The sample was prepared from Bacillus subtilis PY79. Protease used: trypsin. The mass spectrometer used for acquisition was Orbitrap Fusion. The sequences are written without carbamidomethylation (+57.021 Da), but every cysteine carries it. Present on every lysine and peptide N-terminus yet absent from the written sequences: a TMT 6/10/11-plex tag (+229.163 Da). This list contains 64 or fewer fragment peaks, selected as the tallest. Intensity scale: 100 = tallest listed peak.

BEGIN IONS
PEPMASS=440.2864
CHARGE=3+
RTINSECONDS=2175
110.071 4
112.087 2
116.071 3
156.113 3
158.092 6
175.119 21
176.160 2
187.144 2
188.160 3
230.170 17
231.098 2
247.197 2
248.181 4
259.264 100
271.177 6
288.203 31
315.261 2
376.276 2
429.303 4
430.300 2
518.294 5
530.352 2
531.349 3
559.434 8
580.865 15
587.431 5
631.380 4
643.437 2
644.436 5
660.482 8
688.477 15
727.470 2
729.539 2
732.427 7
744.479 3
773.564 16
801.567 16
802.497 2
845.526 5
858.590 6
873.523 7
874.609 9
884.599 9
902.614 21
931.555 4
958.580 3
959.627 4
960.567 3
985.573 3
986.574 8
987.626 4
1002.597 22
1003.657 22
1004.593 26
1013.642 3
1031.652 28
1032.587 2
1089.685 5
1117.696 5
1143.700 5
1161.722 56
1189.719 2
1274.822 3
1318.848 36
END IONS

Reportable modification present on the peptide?
No.

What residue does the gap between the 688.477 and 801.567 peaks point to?
The two peaks differ by 113.090; this matches leucine or isoleucine (L/I), residue mass 113.084.

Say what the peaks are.
175.119 y1 +R, 288.203 y2 +L, 518.294 y4 +TE, 631.380 y5 +I, 732.427 y6 +T, 587.431 b1 +K, 688.477 b2 +T, 801.567 b3 +I, 902.614 b4 +T, 1031.652 b5 +E, 158.092 y1-NH3, 271.177 y2-NH3, 884.599 b4-H2O, 1013.642 b5-H2O, 559.434 a1, 660.482 a2, 773.564 a3, 874.609 a4, 1003.657 a5, 1318.848 prec, 112.087 immonium R-NH3, 230.170 cleaved tag

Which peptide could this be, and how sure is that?
KTITELR
Posterior probability: 99%
Alternative assignments: none close

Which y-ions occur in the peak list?
y1, y2, y4, y5 and y6.

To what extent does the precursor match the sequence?
Error -0.9 ppm vs. calculated m/z 440.2868.